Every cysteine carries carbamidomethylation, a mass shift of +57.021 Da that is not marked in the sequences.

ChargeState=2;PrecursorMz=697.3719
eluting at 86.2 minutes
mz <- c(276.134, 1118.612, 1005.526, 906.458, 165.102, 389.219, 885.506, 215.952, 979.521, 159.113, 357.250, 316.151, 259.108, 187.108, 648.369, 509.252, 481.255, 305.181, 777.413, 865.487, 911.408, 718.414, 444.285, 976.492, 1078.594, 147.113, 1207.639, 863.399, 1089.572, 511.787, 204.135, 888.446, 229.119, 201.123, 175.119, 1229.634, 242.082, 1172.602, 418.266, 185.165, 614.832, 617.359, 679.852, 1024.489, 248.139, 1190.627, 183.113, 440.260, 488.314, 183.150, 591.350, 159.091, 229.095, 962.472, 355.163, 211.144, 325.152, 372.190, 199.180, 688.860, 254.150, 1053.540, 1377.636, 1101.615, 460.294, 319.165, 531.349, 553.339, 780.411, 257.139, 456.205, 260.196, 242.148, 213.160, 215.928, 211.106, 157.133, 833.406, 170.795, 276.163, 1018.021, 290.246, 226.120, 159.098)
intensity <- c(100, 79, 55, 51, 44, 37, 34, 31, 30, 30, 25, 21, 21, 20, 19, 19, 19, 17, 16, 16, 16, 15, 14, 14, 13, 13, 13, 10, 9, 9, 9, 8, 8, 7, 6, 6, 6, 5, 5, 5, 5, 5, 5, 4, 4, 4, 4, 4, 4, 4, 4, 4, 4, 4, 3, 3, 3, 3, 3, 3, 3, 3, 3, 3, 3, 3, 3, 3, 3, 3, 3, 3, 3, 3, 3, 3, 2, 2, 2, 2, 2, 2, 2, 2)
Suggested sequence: FQLVEEGFSPLK
Certainty: near certain
Modifications: none; Chemical formula: C66H100N14O19; Mass error: +0.2 ppm; Share of listed intensity explained: 49%; Protein match: long-chain-fatty-acid--CoA ligase (SLC27A6, A0AAA9SII8); Location: 632-643; Organism: Bos taurus; Neutral mass: 1392.729 Da
Annotation:
- b2+, 276.134
- y10+, 1118.612
- y9+, 1005.526
- y8+, 906.458
- b3+, 389.219
- y3+, 357.250
- b2-NH3+, 259.108
- y6+, 648.369
- y7+, 777.413
- y4+, 444.285
- y1+, 147.113
- y8-H2O+, 888.446
- internal VE, 229.119
- internal VE-CO, 201.123
- internal LV-CO, 185.165
- y11-H2O++, 614.832
- a2+, 248.139
- internal PL-CO, 183.150
- y5+, 591.350
- internal PL, 211.144
- b3-NH3+, 372.190
- parent-NH3++, 688.860
- y2+, 260.196
- internal QL, 242.148
- internal LV, 213.160
- internal VE-H2O, 211.106

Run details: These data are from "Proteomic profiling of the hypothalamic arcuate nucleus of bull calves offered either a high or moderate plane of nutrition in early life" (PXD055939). Organism(s): Bos taurus. Experimental condition: material: hypothalamic arcuate nucleus. Peptides were generated by digestion with trypsin. Fragmentation by HCD; spectra measured on Q Exactive HF.